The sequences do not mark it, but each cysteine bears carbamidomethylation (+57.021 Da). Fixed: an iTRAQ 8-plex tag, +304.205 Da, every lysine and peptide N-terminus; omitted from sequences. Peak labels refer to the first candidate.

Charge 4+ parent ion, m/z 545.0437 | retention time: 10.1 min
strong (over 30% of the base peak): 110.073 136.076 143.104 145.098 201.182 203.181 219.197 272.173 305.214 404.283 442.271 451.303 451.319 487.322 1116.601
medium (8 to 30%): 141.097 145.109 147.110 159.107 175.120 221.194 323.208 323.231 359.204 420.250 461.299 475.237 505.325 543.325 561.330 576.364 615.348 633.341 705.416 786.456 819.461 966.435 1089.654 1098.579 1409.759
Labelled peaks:
451.32,y(1) +K
1116.60,y(7)
615.35,y(8)²⁺ +I
404.28,b(1) +V
505.33,b(2) +T
576.36,b(3) +A
705.42,b(4) +E
819.46,b(5) +N
1098.58,y(7)-H2O
487.32,b(2)-H2O
110.07,H immonium
305.21,whole tag
Candidate peptides:
1. VTAENEIGVEDHQK: 99%
Molecular formula: C79[13C]14H153N25[15N]2O32
Monoisotopic mass: 2176.1585 Da
Precursor mass error: -5.9 ppm
Bond coverage: 8 of 13
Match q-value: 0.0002
Observed mass: 2176.146 Da
Stretches of unproven order: G8-Q13

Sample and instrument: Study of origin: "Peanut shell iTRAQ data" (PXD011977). Biological source: Arachis hypogaea. Proteins were digested with trypsin. Spectrometer: TripleTOF 5600.